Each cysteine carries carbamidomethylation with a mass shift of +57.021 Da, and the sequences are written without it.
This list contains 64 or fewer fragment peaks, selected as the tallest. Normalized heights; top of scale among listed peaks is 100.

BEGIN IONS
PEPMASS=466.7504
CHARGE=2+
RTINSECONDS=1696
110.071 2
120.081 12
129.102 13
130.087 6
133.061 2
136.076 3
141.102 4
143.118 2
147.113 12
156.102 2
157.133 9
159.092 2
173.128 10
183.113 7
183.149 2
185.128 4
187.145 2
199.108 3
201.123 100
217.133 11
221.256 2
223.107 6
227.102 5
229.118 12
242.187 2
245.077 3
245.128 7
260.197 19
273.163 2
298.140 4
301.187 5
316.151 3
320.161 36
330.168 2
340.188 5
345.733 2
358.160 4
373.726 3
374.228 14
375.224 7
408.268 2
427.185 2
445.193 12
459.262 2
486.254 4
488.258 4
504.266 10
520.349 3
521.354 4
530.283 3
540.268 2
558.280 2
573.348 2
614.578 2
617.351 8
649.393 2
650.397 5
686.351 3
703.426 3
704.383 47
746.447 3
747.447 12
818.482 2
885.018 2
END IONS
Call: DLSIEDLK - 0.99
Molecular formula: C40H69N9O16
Intensity explained: 56%
Bonds covered: 6 of 7
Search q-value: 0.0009
Observed mass: 931.486 Da
Peptide ends: one end was not made by the enzyme
Marked peaks: y1-H2O at 129.102, y1-NH3 at 130.087, y1 at 147.113, a2 at 201.123, b2 at 229.118, y2-H2O at 242.187, internal-ED at 245.077, y2 at 260.197, b3-H2O at 298.140, b3 at 316.151, internal-SIE at 330.168, internal-IED at 358.160, y3 at 375.224, internal-SIED at 445.193, y4-H2O at 486.254, y4 at 504.266, a5 at 530.283, b5-H2O at 540.268, b5 at 558.280, y5 at 617.351, y6 at 704.383

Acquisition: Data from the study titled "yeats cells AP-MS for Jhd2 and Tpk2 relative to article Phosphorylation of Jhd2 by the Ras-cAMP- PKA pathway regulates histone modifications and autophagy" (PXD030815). Source species: Saccharomyces cerevisiae. Sample conditions: material: affinity-purified protein complexes from cell lysate; medium: YPD rich medium; time: grown to OD600 1.0; extract: anti-FLAG or IgG bead affinity purification, on-bead trypsin digest. Proteins were subjected to digestion with trypsin. Fragmentation by HCD; spectra measured on Q Exactive HF.